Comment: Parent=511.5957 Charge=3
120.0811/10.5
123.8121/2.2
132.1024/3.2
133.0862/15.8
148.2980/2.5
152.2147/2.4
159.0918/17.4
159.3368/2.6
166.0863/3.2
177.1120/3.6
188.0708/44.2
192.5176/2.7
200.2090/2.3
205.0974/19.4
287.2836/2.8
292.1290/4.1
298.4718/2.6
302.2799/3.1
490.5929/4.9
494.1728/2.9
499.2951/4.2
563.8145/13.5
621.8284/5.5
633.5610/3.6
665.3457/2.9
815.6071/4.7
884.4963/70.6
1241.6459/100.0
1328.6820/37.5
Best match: RRLTLEDLEDSW, probability 0.90
Modified residues: none
Monoisotopic mass: 1531.7631 Da
Intensity explained: 68%
Bond coverage: 5 of 11
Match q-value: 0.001
Protein match: Pre-mRNA-processing-splicing factor 8 (PRPF8, Q6P2Q9)
Observed mass: 1531.765 Da
Peak annotations: {"159.0918": "immonium W", "205.0974": "y1", "292.1290": "y2", "499.2951": "b8++", "563.8145": "b9++", "884.4963": "b7", "1241.6459": "b10", "1328.6820": "b11"}

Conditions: The sample analysed here came from Homo sapiens. Tumor homogenized in CHAPS lysis buffer; MHC class I peptides immunoprecipitated with W6/32 antibody beads, dried; nano-LC C18 56-min gradient on Q Exactive HF, data-dependent top-20 MS/MS. Conditions of this sample: material: ovarian tumor tissue; clinical group: high-grade serous ovarian carcinoma; extract: MHC class I immunoprecipitated peptides (W6/32). Data were acquired on peptides that had not been treated with a protease. Mass spectrometer: Q Exactive HF.